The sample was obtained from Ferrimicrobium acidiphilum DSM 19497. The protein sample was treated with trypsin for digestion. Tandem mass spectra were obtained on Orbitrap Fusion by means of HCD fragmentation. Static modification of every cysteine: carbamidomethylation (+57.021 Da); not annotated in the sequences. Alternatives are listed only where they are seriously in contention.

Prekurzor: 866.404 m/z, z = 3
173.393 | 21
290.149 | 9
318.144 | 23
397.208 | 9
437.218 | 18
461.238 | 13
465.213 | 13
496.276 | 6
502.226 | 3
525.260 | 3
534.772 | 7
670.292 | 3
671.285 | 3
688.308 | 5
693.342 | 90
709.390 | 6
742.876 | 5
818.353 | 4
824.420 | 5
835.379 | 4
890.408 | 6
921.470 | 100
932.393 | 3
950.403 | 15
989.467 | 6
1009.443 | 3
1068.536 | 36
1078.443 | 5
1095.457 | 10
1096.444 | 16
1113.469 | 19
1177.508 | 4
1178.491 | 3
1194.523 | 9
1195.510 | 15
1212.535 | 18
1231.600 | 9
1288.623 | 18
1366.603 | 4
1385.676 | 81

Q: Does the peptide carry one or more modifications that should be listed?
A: Modifications to report: none.

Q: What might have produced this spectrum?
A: ANTSQWFDYVPGYFPDNVVSYK (very strong, 99%)

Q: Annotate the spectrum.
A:
ion	m/z
y8	921.470
y12++	693.342
y12	1385.676
y9	1068.536
PGY internal	318.144
b9	1113.469
b10	1212.535
y11	1288.623
b9-NH3	1096.444
b8	950.403
b10-NH3	1195.510
PGYF internal	465.213
y8++	461.238
b9-H2O	1095.457
y10	1231.600
b10-H2O	1194.523
y3	397.208
y9++	534.772
y6	709.390
y4	496.276
b6	688.308
y13++	742.876
y7	824.420
b7-NH3	818.353
b7	835.379
b12	1366.603
b8-H2O	932.393
b6-NH3	671.285
b6-H2O	670.292
b5	502.226

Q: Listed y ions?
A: y3, y4, y6, y7, y8, y9, y10, y11, y12 and y13.